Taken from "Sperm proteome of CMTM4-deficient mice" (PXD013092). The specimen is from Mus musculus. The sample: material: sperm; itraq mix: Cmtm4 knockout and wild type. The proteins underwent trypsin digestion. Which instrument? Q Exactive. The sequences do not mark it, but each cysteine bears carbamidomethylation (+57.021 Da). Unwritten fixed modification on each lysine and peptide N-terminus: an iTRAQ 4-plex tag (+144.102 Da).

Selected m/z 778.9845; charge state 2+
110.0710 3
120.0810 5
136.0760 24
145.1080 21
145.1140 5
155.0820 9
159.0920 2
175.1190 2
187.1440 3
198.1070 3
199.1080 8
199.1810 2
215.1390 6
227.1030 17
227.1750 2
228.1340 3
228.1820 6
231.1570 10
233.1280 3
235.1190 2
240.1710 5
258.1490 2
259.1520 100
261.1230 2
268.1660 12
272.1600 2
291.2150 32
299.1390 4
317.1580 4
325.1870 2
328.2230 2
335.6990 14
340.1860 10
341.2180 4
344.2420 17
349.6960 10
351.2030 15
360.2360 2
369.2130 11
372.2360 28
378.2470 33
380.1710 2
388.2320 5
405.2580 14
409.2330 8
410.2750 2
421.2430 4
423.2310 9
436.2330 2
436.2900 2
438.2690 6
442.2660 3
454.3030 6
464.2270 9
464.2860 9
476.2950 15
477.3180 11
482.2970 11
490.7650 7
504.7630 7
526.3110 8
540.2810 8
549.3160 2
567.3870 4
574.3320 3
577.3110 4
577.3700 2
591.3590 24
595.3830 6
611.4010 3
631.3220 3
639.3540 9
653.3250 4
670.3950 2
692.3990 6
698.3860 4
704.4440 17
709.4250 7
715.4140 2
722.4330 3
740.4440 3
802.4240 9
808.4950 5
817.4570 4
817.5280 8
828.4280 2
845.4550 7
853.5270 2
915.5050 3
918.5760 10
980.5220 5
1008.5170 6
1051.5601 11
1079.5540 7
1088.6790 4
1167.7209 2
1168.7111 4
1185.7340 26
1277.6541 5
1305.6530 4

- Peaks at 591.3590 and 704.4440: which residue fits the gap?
  It works out to 113.0850, which fits leucine or isoleucine (L/I) (residue mass 113.0841).

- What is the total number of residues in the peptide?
  12 residues long.

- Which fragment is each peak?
  b1	259.1520
y2	378.2470
y1	291.2150
b2	372.2360
y10	1185.7340
y4	591.3590
whole tag	145.1080
y5	704.4440
a2	344.2420
internal IPG	268.1660
y3	477.3180
internal PGITL	482.2970
internal PGIT	369.2130
y7	918.5760
a1	231.1570
internal PG	155.0820
b4	526.3110
y6	817.5280
internal PGITLL	595.3830
internal IT	215.1390
y9	1088.6790
internal LLN	341.2180
y10-17	1168.7111
b6-18	722.4330
y4-17	574.3320
internal LN	228.1340
internal TLLN	442.2660
internal IT-28	187.1440
b6	740.4440
internal ITL	328.2230
internal LL-28	199.1810
y2-18	360.2360
y10-18	1167.7209
internal LL	227.1750
internal GIT	272.1600
b7	853.5270

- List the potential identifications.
  NIPGITLLNVSK, confident, 99%

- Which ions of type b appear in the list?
  b1, b2, b4, b6 and b7.